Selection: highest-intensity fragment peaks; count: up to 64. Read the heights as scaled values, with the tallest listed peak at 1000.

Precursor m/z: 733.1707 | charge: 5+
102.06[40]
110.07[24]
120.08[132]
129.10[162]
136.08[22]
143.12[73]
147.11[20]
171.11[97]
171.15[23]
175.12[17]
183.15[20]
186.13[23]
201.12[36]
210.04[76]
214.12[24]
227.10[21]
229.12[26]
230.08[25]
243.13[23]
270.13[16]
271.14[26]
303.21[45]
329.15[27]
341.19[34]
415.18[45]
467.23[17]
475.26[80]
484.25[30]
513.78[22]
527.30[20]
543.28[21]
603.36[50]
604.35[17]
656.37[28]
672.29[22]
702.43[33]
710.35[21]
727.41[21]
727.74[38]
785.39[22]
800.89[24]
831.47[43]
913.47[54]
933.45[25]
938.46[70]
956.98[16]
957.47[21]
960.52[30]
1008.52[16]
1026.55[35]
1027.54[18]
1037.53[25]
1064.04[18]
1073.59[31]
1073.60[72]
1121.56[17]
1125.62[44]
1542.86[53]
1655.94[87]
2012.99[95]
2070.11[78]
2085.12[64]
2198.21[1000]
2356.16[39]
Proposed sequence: AALNNPEVEVVAVNDLTDAN[Deamidated]MLAHLLQYDSVHGK, likely
Measured neutral mass: 3660.817 Da
Interpreted peaks: {"147.11": "y1 +K", "341.19": "y3 +HG", "527.30": "y5 +SV", "933.45": "y8 +QYD", "467.23": "y8^2+", "956.98": "y17^2+", "1064.04": "y19^2+ +LT", "1121.56": "y20^2+ +D", "2356.16": "y21 +N", "484.25": "b5", "710.35": "b7 +PE", "938.46": "b9 +VE", "1037.53": "b10 +V", "129.10": "y1-18", "186.13": "y2-18", "102.06": "Imm-E", "110.07": "Imm-H", "136.08": "Imm-Y"}

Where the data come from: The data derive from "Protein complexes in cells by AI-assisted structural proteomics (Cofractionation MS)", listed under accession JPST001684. The material is from Bacillus subtilis subsp. subtilis str. 168. Sample details: strain: 168. The proteins were cleaved with trypsin. The instrument was Q Exactive.